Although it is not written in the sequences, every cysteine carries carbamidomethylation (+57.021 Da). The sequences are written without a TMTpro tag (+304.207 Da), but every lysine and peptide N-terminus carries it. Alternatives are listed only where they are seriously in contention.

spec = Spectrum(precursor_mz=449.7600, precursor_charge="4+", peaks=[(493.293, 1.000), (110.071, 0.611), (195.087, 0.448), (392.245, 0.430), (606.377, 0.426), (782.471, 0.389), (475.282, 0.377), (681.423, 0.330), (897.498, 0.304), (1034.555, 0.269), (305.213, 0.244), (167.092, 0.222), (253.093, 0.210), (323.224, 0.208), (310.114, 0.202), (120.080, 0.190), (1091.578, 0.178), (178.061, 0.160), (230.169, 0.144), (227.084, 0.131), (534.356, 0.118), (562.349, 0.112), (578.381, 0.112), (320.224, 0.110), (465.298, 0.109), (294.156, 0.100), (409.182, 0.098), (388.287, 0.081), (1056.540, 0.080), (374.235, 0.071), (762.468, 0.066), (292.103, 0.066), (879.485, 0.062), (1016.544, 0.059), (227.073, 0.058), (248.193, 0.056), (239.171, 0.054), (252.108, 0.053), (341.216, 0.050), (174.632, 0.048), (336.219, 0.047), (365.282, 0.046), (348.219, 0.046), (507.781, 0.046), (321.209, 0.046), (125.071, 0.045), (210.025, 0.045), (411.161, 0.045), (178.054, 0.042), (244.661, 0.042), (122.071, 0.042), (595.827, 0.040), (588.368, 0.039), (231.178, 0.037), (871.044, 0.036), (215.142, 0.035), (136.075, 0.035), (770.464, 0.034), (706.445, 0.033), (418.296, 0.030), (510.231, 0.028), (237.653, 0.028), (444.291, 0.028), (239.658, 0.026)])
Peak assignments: imm(H) = 110.071 | imm(F) = 120.080 | int GH-CO = 167.092 | int GH = 195.087 | int HD = 253.093 | int VGH = 294.156 | intact tag = 305.213 | int GHD = 310.114 | y3^2+ = 341.216 | b1 = 392.245 | int VGHD = 409.182 | int GHDT = 411.161 | a2 = 465.298 | b2-H2O = 475.282 | b2 = 493.293 | b7^2+ = 507.781 | y2 = 534.356 | a3 = 578.381 | b3-H2O = 588.368 | y8^2+ = 595.827 | b3 = 606.377 | y3 = 681.423 | b5 = 762.468 | y4 = 782.471 | y5-H2O = 879.485 | y5 = 897.498 | y6-H2O = 1016.544 | y6 = 1034.555 | y7 = 1091.578
ID: STLVGHDTFT(-18.01)K, probability 0.90
Chemical formula: C69[13C]14H132N16[15N]4O23; Calculated monoisotopic mass: 1795.0125 Da; Mass error: -0.9 ppm; Matched intensity: 76%; Neutral mass: 1795.011 Da; Stretches of unproven order: T10-K11

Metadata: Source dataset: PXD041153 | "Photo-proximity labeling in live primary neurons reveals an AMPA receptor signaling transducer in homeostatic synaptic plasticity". The sample was obtained from Rattus norvegicus. Recorded for this sample: material: primary neurons. Protein digestion was performed with trypsin. Spectrometer: Orbitrap Exploris 480. The software merged each recognised isotope cluster into one peak at charge 1.